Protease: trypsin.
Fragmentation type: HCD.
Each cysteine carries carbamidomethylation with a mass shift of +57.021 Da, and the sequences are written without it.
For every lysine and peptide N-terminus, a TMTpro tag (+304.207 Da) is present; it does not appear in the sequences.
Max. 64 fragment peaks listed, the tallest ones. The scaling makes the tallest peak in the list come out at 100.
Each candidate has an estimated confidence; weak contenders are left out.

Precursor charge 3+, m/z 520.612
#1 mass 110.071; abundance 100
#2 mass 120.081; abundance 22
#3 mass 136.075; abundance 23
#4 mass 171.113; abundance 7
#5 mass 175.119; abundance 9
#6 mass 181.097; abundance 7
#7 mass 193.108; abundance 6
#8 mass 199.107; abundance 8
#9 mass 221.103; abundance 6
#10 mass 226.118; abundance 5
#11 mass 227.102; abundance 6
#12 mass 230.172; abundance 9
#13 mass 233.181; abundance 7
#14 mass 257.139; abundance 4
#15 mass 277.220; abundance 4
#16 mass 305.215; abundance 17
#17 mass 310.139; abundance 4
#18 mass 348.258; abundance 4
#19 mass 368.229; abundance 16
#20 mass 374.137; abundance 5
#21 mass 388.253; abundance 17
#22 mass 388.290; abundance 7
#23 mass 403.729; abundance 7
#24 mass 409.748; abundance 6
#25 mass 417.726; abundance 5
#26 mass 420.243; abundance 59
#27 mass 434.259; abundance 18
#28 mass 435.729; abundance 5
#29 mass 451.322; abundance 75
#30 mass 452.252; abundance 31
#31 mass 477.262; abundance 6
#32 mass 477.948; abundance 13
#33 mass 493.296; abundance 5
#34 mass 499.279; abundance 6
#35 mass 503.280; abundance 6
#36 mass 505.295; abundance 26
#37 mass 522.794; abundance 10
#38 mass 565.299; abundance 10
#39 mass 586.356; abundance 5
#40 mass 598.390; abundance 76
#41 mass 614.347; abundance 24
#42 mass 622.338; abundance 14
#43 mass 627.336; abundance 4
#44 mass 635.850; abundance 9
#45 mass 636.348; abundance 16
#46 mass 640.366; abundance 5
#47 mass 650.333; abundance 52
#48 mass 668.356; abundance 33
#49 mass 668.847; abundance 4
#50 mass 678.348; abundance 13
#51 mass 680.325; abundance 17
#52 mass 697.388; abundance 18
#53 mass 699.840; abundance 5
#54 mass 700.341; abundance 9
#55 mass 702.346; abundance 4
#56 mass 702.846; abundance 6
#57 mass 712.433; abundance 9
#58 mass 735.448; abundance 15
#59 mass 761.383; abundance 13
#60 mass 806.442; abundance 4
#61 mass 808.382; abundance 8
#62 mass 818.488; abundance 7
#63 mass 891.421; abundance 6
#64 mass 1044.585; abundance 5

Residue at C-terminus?
Lysine (K).

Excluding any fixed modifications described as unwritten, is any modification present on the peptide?
Yes, this peptide carries oxidation on M1 and oxidation on M4.

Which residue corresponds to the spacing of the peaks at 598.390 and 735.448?
Gap of 137.058 observed, consistent with residue mass 137.059 for histidine (H).

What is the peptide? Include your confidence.
M[Oxidation]PEM[Oxidation]HFK 0.99

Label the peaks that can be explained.
imm. H 110.071
imm. F 120.081
whole tag 305.215
y3^2+ 368.229
int PEM[Oxidation] 374.137
y1 451.322
b1 452.252
parent-64^3+ 499.279
y2 598.390
b3-64 614.347
b3 678.348
y3 735.448
b4-64 761.383
y4-64 818.488
y6-64 1044.585

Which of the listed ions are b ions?
b1 and b3.

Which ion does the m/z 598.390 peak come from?
m/z 598.390 = y2; the last 2 residues (FK), charge 1+.